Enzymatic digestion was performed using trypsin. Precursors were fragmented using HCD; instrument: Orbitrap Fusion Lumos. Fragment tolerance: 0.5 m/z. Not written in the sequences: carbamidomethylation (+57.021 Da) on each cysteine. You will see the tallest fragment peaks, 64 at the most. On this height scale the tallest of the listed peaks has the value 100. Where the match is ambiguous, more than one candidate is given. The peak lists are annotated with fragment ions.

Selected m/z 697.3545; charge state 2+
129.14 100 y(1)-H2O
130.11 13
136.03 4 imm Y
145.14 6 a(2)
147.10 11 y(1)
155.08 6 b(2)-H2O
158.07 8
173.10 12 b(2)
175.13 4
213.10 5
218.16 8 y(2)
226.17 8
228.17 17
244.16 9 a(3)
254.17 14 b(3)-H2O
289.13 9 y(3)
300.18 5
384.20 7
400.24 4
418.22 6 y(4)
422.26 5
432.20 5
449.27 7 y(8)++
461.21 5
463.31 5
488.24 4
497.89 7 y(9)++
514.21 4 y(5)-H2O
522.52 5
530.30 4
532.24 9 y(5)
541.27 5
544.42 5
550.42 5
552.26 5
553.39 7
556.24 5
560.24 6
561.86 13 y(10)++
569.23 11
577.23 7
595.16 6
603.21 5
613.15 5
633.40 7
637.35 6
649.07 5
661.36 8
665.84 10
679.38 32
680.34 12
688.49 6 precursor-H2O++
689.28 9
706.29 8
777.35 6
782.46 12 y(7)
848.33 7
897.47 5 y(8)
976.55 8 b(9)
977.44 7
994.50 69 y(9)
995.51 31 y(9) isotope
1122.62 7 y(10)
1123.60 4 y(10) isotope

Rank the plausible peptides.
ATVKPDSYNEAAK [firm]

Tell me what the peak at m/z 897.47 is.
You are looking at y(8) at m/z 897.47, which corresponds to the last 8 residues (DSYNEAAK), charge 1+.